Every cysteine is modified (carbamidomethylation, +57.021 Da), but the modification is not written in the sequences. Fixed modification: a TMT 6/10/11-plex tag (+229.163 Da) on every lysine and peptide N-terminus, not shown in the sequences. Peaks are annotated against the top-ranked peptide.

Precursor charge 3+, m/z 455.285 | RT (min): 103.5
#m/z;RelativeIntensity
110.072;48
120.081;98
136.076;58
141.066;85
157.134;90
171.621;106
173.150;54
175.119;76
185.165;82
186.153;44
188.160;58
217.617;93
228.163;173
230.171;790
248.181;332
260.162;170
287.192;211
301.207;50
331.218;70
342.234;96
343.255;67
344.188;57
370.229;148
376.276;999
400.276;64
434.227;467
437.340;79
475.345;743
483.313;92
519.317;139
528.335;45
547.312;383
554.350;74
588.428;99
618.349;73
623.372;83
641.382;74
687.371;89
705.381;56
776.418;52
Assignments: 230.171 = intact tag, 287.192 = b1, 370.229 = b2-64, 376.276 = y1, 434.227 = b2, 475.345 = y2, 483.313 = b3-64, 519.317 = a3, 547.312 = b3, 554.350 = b4-64, 588.428 = y3, 618.349 = b4, 641.382 = b5-64, 687.371 = b5-18, 705.381 = b5, 776.418 = b6
Peptide call: GM[Oxidation]IASAIVK
Match probability: 99%
Competing matches: none close
Chemical formula: C55[13C]8H112N12[15N]2O16S | Monoisotopic mass: 1362.8311 Da | Share of listed intensity explained: 67% | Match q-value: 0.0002 | Organism: Emiliania huxleyi | Observed mass: 1362.833 Da | Order not shown by the fragments: none

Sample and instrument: Sample source (organism): Emiliania huxleyi. enzyme=trypsin. Instrument used: Q Exactive HF. Fragmentation used: HCD.